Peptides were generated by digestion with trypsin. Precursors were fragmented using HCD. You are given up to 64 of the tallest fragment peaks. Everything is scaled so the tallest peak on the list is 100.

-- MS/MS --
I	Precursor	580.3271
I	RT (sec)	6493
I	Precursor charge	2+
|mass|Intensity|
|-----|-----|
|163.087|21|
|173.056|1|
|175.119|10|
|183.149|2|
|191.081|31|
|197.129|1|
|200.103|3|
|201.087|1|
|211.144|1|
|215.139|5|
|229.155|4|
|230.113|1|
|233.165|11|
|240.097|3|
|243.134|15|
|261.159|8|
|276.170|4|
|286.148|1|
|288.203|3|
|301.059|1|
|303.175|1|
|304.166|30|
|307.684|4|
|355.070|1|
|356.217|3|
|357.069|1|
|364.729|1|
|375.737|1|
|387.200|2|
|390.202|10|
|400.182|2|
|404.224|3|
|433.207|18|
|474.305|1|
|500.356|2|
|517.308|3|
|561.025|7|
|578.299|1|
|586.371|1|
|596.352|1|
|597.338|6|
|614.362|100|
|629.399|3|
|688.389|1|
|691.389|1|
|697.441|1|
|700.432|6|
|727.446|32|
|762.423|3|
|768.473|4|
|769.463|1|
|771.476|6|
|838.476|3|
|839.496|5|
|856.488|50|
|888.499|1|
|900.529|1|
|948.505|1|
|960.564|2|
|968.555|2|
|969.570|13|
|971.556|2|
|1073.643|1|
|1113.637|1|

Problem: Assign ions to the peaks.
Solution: y1 +R = 175.119, y2 +Q = 303.175, y3 +T = 404.224, y4 +L = 517.308, y5 +P = 614.362, y5^2 = 307.684, y6 +L = 727.446, y7 +E = 856.488, y8 +I = 969.570, b1 +(+43.01)-F = 191.081, b2 +I = 304.166, b3 +E = 433.207, y2-NH3 = 286.148, y3-NH3 = 387.200, y5-H2O = 596.352, y5-NH3 = 597.338, y7-H2O = 838.476, a1 = 163.087, a2 = 276.170, int. LP-CO = 183.149, int. LT-H2O = 197.129, int. LP = 211.144, int. LT = 215.139, int. TQ = 230.113, int. IE = 243.134, int. IEL = 356.217

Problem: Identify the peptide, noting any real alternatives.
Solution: (+43.01)-FIELPLTQR
Probability: 99%

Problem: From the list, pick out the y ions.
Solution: y1, y2, y3, y4, y5, y6, y7 and y8.